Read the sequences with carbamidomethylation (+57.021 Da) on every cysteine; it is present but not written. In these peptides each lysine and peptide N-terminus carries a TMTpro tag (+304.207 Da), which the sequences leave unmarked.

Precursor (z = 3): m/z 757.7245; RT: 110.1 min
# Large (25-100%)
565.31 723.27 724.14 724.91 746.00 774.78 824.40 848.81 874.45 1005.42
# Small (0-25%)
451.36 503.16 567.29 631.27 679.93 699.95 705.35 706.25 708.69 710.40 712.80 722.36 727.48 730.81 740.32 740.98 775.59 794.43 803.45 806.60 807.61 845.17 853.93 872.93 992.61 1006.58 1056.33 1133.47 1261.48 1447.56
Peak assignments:
451.36: y1 +K
565.31: y2 +N
723.27: y4 +GT
824.40: y5 +T
874.45: b4
1005.42: b5 +M
503.16: b5++
1133.47: b6 +Q
567.29: b6++
1261.48: b7 +Q
631.27: b7++
1447.56: b8 +W
774.78: b9++ +T
803.45: b10++ +G
853.93: b11++ +T
705.35: y4-H2O
706.25: y4-NH3
794.43: b10-H2O++
1006.58: b5 isotope
Best candidate: MQYFMQQWTGTNK
Estimated confidence: 99%
PTMs: only the fixed ones; Monoisotopic mass: 2270.1473 Da; Precursor error: +1.9 ppm; Bonds covered: 9 of 12; Protein: Microtubule-associated protein 1B (Map1b, P14873); Position in protein: 434-446; Organism: Mus musculus; Peptide ends: one end was not made by the enzyme; Stretches of unproven order: M1-F4

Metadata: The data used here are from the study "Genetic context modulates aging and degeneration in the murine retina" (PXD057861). organism=Mus musculus. Conditions of this sample: material: retina; mixed conditions: nine mouse strains at 4, 12 and 18 months, both sexes, plus pooled carrier channel. Digestion protease: trypsin. Spectra were acquired by CID fragmentation; the instrument was Orbitrap Eclipse. Fragment masses are of low resolution, good to about 0.5 m/z.